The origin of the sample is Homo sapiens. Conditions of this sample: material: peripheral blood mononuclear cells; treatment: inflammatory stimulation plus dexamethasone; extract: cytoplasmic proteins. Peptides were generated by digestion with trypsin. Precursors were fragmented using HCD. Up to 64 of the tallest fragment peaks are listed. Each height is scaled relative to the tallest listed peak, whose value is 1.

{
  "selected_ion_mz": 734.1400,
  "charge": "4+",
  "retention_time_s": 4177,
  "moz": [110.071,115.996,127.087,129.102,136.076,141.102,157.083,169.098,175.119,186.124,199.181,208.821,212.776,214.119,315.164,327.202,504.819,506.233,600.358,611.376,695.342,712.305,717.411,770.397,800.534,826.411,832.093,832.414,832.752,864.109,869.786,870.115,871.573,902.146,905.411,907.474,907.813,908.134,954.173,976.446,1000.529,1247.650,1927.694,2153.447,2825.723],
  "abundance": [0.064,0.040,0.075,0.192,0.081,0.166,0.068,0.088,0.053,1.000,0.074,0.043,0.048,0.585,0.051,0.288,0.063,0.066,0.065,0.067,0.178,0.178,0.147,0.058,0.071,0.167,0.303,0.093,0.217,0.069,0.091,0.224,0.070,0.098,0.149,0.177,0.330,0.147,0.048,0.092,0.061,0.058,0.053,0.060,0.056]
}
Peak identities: 800.53: y7 | 871.57: y8 +A | 504.82: y9(2+) +H | 611.38: y11(2+) +VN | 717.41: y13(2+) +PD | 1000.53: y18(2+) | 832.09: y22(3+) | 869.79: y23(3+) +I | 907.47: y24(3+) +I | 214.12: b2 +NV | 327.20: b3 +I | 129.10: y1-H2O | 315.16: y3-NH3 | 186.12: a2 | 110.07: Imm-H | 136.08: Imm-Y | 870.12: y23(3+) iso1 | 907.81: y24(3+) iso1
Interpretation: NVIIWGNHSSTQYPDVNHAKVKLQGK [high, 90%]
Mods: none
Molecular formula: C131H205N39O38
Theoretical neutral mass: 2932.5308 Da
Precursor error: +0.0 ppm
Bonds covered: 9 of 25
From protein: Malate dehydrogenase, cytoplasmic (MDH1, P40925)
Protein positions: 180-205
Observed mass: 2932.531 Da
Order not shown by the fragments: N1-V2, W5-H8, S9-Y13, P14-D15, V16-N17, K20-K26